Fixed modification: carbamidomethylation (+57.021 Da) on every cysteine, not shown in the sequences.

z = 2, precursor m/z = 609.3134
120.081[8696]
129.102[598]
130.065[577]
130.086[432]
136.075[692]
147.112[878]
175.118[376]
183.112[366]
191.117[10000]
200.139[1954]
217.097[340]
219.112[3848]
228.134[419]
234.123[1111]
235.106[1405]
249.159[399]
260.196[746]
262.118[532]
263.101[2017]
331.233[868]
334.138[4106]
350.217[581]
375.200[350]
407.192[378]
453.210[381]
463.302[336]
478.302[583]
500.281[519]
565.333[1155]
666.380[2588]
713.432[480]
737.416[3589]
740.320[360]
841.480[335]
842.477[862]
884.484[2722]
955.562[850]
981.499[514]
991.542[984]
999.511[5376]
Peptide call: AFDFATSFALK (confidence 99%)
Calculated monoisotopic mass: 1216.6128 Da
Error: -0.5 ppm
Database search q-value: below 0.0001
Measured neutral mass: 1216.612 Da
Order not fixed by the main ion series: A1-F2
Labelled peaks: [(147.112, "y1"), (260.196, "y2"), (331.233, "y3"), (478.302, "y4"), (565.333, "y5"), (666.380, "y6"), (737.416, "y7"), (884.484, "y8"), (999.511, "y9"), (219.112, "b2"), (334.138, "b3"), (740.320, "b7"), (129.102, "y1-H2O"), (130.086, "y1-NH3"), (981.499, "y9-H2O"), (191.117, "a2"), (217.097, "SF-H2O internal"), (235.106, "SF internal"), (263.101, "FD internal"), (407.192, "FATS internal"), (120.081, "immonium F")]

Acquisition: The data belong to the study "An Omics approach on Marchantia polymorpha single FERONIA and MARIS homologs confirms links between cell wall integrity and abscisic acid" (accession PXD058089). Species of origin: Marchantia polymorpha. Conditions of this sample: run type: fraction series; material: thallus with rhizoids; pooled conditions: Tak-1, Tak-2, Mpfer-1, Mpmri-1; extract: strong cation exchange fractionation; fraction: SCX fraction 8. Digestion was done with trypsin. Instrument: Q Exactive Plus; fragmentation: HCD.